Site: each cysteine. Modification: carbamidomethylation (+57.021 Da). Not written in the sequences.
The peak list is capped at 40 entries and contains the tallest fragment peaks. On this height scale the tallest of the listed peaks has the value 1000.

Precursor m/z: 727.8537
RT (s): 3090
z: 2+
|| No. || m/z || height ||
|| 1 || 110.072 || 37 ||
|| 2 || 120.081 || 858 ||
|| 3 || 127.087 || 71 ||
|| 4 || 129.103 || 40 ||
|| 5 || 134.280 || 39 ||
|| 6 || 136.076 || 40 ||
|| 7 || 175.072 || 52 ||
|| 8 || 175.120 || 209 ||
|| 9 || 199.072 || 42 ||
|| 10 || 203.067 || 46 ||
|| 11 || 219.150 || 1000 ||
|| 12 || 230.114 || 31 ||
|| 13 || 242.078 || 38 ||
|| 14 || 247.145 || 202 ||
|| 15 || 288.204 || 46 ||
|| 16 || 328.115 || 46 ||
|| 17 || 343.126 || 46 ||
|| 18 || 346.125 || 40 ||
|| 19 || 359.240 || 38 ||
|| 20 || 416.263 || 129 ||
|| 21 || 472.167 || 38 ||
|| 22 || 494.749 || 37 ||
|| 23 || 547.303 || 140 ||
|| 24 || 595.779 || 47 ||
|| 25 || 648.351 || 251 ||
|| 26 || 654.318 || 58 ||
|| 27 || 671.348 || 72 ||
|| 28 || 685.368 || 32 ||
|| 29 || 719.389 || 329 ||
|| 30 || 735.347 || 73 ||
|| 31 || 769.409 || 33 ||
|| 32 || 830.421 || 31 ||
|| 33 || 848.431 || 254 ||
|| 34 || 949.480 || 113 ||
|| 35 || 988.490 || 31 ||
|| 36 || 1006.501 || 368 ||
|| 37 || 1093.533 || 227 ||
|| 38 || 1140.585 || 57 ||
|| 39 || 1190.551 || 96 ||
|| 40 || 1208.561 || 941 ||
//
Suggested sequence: FVN[Deamidated]SGTEATMGAIR
Estimated confidence: very strong
Mods: deamidation on N3 | Chemical formula: C61H99N17O22S | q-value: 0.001
Ion assignments: y1+ (175.120) | y2+ (288.204) | y3+ (359.240) | y4+ (416.263) | y5+ (547.303) | y6+ (648.351) | y7+ (719.389) | y8+ (848.431) | y9+ (949.480) | y10+ (1006.501) | y11+ (1093.533) | y12+ (1208.561) | y13++ (654.318) | b2+ (247.145) | y8-H2O+ (830.421) | y10-H2O+ (988.490) | y10-H2O++ (494.749) | y12-H2O+ (1190.551) | y12-H2O++ (595.779) | a2+ (219.150) | int(N[Deamidated]S-CO) (175.072) | int(N[Deamidated]S) (203.067) | imm. F (120.081)

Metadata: Derived from Methanococcus maripaludis. Conditions of this sample: strain: JJ (DSM 2067); genome: CP026606; material: cells; medium: McSe medium. Digestion protease: trypsin. Fragmentation by HCD; spectra measured on Q Exactive.